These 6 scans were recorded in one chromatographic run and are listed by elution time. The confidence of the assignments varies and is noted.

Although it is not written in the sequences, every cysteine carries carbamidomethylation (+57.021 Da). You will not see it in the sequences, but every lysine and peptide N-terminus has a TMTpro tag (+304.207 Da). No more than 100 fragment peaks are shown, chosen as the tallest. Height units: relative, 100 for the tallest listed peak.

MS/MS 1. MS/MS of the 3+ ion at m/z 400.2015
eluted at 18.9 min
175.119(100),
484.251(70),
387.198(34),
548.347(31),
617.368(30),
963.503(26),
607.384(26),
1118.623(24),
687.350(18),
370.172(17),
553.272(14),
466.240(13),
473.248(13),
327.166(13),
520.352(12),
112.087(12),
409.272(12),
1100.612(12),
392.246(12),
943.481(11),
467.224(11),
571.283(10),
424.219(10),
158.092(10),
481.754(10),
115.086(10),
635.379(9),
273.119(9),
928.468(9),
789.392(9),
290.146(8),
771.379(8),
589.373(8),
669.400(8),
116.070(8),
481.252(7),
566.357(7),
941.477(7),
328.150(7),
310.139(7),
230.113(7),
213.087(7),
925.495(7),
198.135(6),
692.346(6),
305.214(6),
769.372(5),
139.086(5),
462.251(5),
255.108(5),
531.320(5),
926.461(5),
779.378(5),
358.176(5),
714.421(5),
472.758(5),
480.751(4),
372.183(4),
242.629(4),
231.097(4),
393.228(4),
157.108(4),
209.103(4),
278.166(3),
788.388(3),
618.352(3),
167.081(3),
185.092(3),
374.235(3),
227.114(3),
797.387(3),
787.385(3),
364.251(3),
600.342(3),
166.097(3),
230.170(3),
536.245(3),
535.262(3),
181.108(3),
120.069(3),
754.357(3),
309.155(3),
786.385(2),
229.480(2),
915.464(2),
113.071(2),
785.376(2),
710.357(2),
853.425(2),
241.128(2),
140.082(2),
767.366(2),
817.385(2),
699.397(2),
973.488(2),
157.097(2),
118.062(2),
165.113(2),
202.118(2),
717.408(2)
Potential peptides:
- SRS[+79.9663]PPDR (99%)
Calculated monoisotopic mass: 1197.5828 Da; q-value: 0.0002; Measured neutral mass: 1197.583 Da; Stretches of unproven order: none
Explained peaks:
| m/z | ion |
|---|---|
| 175.119 | y1 |
| 484.251 | y4 |
| 387.198 | y3 |
| 548.347 | b2 |
| 617.368 | b3-H3PO4 |
| 687.350 | a3 |
| 370.172 | y3-NH3 |
| 553.272 | y5-H3PO4 |
| 466.240 | y4-H2O |
| 520.352 | a2 |
| 112.087 | Imm-R-NH3 |
| 392.246 | b1 |
| 467.224 | y4-NH3 |
| 158.092 | y1-NH3 |
| 273.119 | y2-NH3 |
| 290.146 | y2 |
| 310.139 | int(PPD) |
| 213.087 | int(PD) |
| 305.214 | tag ion |
| 531.320 | b2-NH3 |
| 358.176 | b3++ |
| 714.421 | b4-H3PO4 |
| 242.629 | y4++ |
| 157.108 | y1-H2O |
| 185.092 | int(PD-CO) |
| 364.251 | a1 |

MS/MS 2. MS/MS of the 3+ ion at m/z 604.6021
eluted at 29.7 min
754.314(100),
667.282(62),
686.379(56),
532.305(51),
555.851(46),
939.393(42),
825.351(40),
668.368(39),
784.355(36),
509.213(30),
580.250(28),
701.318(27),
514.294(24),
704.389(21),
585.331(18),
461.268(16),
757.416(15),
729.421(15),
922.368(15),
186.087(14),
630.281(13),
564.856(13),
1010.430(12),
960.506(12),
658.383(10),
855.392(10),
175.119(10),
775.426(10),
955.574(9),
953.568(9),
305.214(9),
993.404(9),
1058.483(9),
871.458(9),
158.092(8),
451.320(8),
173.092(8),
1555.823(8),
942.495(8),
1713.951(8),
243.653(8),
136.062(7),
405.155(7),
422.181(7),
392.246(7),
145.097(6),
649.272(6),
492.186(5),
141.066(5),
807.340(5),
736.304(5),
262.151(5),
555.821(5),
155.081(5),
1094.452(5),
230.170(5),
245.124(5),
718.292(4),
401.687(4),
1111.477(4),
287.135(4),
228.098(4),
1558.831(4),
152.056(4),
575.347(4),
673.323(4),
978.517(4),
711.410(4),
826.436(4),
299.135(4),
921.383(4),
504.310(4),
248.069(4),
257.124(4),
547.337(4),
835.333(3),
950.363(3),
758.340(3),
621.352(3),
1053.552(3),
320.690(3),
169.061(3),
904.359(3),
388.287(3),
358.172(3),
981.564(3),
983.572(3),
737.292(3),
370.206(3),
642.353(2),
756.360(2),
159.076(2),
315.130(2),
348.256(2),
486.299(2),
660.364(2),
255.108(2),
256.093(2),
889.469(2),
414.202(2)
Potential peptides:
- SS[+79.9663]AATANASSASCSR (98%)
Calculated monoisotopic mass: 1810.7841 Da; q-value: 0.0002; Measured neutral mass: 1810.784 Da; Stretches of unproven order: S2-A3
Explained peaks:
| m/z | ion |
|---|---|
| 754.314 | y7 |
| 667.282 | y6 |
| 532.305 | b3-H3PO4 |
| 939.393 | y9 |
| 825.351 | y8 |
| 784.355 | b5-H2O |
| 509.213 | y4 |
| 580.250 | y5 |
| 701.318 | b4 |
| 704.389 | b5-H3PO4 |
| 461.268 | b2-H3PO4 |
| 922.368 | y9-NH3 |
| 186.087 | int(AN) |
| 630.281 | b3 |
| 1010.430 | y10 |
| 960.506 | b8-H3PO4 |
| 855.392 | b6-H2O |
| 175.119 | y1 |
| 775.426 | b6-H3PO4 |
| 305.214 | tag ion |
| 993.404 | y10-NH3 |
| 1058.483 | b8 |
| 158.092 | y1-NH3 |
| 173.092 | int(AT) |
| 405.155 | y3-NH3 |
| 422.181 | y3 |
| 392.246 | b1 |
| 145.097 | int(AT-CO) |
| 649.272 | y6-H2O |
| 492.186 | y4-NH3 |
| 141.066 | int(AS-H2O) |
| 807.340 | y8-H2O |
| 736.304 | y7-H2O |
| 262.151 | y2 |
| 155.081 | int(AT-H2O) |
| 1094.452 | y11-NH3 |
| 245.124 | y2-NH3 |
| 1111.477 | y11 |
| 287.135 | int(TAN) |
| 673.323 | a4 |
| 921.383 | y9-H2O |
| 248.069 | int(SC) |
| 257.124 | int(ANA) |
| 358.172 | int(ATAN) |
| 737.292 | y7-NH3 |
| 159.076 | int(AS) |
| 255.108 | y4++ |
| 889.469 | b7-H3PO4 |

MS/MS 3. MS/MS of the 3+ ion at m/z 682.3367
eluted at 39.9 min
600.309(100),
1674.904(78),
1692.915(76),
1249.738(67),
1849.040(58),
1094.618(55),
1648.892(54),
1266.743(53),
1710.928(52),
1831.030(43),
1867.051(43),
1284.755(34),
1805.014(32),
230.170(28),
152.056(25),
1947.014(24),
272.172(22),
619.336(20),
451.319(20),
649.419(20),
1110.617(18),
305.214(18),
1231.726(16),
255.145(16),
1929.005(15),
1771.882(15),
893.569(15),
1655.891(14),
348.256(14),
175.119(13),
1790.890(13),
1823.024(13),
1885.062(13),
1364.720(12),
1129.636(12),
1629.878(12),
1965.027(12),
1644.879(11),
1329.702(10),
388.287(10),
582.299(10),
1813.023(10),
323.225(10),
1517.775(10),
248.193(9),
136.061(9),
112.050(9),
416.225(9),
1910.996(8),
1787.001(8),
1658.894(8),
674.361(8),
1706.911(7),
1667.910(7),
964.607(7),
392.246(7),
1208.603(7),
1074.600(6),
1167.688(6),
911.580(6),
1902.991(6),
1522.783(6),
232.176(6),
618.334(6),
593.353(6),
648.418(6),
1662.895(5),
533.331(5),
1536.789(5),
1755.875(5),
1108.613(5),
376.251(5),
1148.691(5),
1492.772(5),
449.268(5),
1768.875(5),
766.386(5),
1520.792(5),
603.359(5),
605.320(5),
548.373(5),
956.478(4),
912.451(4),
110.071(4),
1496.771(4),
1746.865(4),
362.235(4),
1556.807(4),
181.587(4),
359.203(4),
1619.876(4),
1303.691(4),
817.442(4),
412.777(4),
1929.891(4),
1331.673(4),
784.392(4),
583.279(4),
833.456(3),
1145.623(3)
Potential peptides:
- SKS[+79.9663]ATTT[+79.9663]PSGSPR (55%)
- SKS[+79.9663]ATT[+79.9663]TPSGSPR (20%)
- SKSAT[+79.9663]TT[+79.9663]PSGSPR (15%)
- SKSAT[+79.9663]T[+79.9663]TPSGSPR (5%)
Localization is not certain.
Measured neutral mass: 2043.988 Da
Explained peaks, taking the likeliest candidate:
| m/z | ion |
|---|---|
| 600.309 | y6 |
| 272.172 | y2 |
| 305.214 | tag ion |
| 255.145 | y2-NH3 |
| 893.569 | b3-H3PO4 |
| 175.119 | y1 |
| 582.299 | y6-H2O |
| 416.225 | y4 |
| 674.361 | b7-H3PO4++ |
| 964.607 | b4-H3PO4 |
| 392.246 | b1 |
| 533.331 | b5-H3PO4++ |
| 956.478 | y10-H3PO4 |
| 359.203 | y3 |
| 412.777 | b2++ |
| 784.392 | y8-H3PO4 |
| 583.279 | y6-NH3 |
| 1145.623 | b5-H2O |

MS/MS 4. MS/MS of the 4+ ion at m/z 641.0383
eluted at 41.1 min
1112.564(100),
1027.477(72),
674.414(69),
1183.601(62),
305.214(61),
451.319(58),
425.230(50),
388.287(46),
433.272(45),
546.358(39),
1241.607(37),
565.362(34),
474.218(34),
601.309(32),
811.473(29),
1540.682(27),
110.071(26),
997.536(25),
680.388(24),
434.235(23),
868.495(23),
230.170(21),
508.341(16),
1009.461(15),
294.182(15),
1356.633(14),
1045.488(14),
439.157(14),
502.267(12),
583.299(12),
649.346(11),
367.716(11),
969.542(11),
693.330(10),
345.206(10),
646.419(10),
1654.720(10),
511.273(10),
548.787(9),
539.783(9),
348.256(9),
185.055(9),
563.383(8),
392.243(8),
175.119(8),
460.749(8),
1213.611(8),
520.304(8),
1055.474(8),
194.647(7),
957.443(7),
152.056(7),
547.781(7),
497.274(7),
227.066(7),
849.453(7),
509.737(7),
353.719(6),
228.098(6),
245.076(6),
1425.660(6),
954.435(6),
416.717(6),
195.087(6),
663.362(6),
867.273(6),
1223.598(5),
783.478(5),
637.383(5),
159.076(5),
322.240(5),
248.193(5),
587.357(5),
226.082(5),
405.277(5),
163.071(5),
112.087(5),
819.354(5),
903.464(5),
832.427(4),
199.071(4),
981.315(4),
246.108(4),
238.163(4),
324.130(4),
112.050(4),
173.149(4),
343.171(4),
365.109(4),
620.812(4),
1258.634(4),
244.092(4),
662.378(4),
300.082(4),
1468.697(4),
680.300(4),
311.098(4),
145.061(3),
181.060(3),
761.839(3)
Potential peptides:
- QLQHGEDEDS[+79.9663]DNEDNK (99%)
Calculated monoisotopic mass: 2560.1212 Da; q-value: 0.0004; Measured neutral mass: 2560.124 Da; Stretches of unproven order: S10-E13
Explained peaks:
| m/z | ion |
|---|---|
| 1112.564 | b7 |
| 674.414 | b3 |
| 305.214 | tag ion |
| 451.319 | y1 |
| 433.272 | b1 |
| 546.358 | b2 |
| 1241.607 | b8 |
| 565.362 | y2 |
| 811.473 | b4 |
| 1540.682 | b11-H3PO4 |
| 110.071 | Imm-H |
| 997.536 | b6 |
| 680.388 | y3 |
| 868.495 | b5 |
| 1356.633 | b9 |
| 439.157 | int(HGED) |
| 969.542 | a6 |
| 646.419 | a3 |
| 1654.720 | b12-H3PO4 |
| 1213.611 | a8 |
| 547.781 | b7-H2O++ |
| 227.066 | int(ED-H2O) |
| 245.076 | int(ED) |
| 1425.660 | b10-H3PO4 |
| 195.087 | int(HG) |
| 663.362 | y3-NH3 |
| 1223.598 | b8-H2O |
| 783.478 | a4 |
| 226.082 | int(NE-H2O) |
| 405.277 | a1 |
| 324.130 | int(HGE) |
| 244.092 | int(NE) |
| 662.378 | y3-H2O |

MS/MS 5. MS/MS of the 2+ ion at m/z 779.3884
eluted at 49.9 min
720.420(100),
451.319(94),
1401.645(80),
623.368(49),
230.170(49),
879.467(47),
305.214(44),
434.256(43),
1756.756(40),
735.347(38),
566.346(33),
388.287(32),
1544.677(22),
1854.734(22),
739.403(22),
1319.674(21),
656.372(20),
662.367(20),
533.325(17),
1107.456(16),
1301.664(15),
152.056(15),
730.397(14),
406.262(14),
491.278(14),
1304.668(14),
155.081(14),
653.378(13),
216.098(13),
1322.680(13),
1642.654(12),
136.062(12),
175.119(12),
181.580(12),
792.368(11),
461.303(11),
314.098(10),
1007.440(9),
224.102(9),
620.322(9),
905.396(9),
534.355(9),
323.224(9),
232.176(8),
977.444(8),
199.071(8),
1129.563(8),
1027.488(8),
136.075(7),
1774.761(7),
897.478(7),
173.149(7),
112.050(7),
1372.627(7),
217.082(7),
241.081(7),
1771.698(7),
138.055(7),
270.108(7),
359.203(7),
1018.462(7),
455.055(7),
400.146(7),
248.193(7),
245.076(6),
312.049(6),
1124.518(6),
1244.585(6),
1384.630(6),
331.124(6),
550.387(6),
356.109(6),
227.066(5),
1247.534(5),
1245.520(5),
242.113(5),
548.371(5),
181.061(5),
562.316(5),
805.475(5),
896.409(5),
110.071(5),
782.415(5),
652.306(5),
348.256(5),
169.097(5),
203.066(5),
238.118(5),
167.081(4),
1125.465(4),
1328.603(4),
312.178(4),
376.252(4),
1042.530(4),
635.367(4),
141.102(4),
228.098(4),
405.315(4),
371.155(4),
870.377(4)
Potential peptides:
- EVEY[+79.9663]SDK (99%)
Calculated monoisotopic mass: 1556.7621 Da; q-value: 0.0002; Measured neutral mass: 1556.762 Da; Stretches of unproven order: none
Explained peaks:
| m/z | ion |
|---|---|
| 451.319 | y1 |
| 305.214 | tag ion |
| 434.256 | b1 |
| 566.346 | y2 |
| 662.367 | b3 |
| 533.325 | b2 |
| 1107.456 | b6 |
| 730.397 | parent-H3PO4++ |
| 406.262 | a1 |
| 653.378 | y3 |
| 1007.440 | y5-H2O |
| 905.396 | b4 |
| 136.075 | Imm-Y |
| 1124.518 | y6 |
| 896.409 | y4 |
| 635.367 | y3-H2O |

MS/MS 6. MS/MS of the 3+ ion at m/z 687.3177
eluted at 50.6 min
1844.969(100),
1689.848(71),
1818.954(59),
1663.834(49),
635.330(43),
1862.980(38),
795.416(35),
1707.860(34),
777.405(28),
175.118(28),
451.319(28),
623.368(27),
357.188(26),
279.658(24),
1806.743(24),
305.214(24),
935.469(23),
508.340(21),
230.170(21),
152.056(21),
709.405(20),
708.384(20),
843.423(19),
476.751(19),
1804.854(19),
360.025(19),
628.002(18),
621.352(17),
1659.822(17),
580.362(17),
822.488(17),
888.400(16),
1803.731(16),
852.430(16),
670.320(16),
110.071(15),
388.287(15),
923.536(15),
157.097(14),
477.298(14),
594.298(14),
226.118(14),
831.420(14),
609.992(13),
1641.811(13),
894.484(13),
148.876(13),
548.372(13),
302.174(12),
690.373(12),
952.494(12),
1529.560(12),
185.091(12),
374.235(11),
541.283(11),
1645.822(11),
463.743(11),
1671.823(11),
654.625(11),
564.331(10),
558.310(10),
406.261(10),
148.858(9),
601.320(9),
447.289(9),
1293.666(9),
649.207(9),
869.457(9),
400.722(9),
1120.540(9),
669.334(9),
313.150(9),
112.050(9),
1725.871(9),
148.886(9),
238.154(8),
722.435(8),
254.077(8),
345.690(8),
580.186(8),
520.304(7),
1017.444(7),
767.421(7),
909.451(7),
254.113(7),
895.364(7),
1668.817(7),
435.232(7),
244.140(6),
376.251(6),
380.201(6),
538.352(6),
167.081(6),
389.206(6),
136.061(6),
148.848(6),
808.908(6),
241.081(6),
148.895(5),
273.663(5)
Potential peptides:
- TASGSSVTS[+79.9663]LEGTRS[+79.9663]R (60%)
- TASGSSVT[+79.9663]SLEGTRS[+79.9663]R (20%)
- TASGSSVTS[+79.9663]LEGT[+79.9663]RSR (10%)
- something else (10%)
Localization is not certain.
Measured neutral mass: 2058.931 Da
Explained peaks, taking the likeliest candidate:
| m/z | ion |
|---|---|
| 795.416 | b6 |
| 777.405 | b6-H2O |
| 175.118 | y1 |
| 279.658 | y5-H3PO4++ |
| 305.214 | tag ion |
| 708.384 | b5 |
| 621.352 | b4 |
| 477.298 | b2 |
| 894.484 | b7 |
| 690.373 | b5-H2O |
| 564.331 | b3 |
| 558.310 | y5-H3PO4 |
| 406.261 | b1 |
| 400.722 | y7-H3PO4++ |
| 767.421 | a6 |
| 244.140 | y2-H3PO4 |

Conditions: The specimen is from Mus musculus. Sample details: material: chondrocytes; extract: phosphopeptide enriched (Fe-NTA); fraction: 08. Digest: trypsin. The experiment used Orbitrap Fusion Lumos as its mass spectrometer.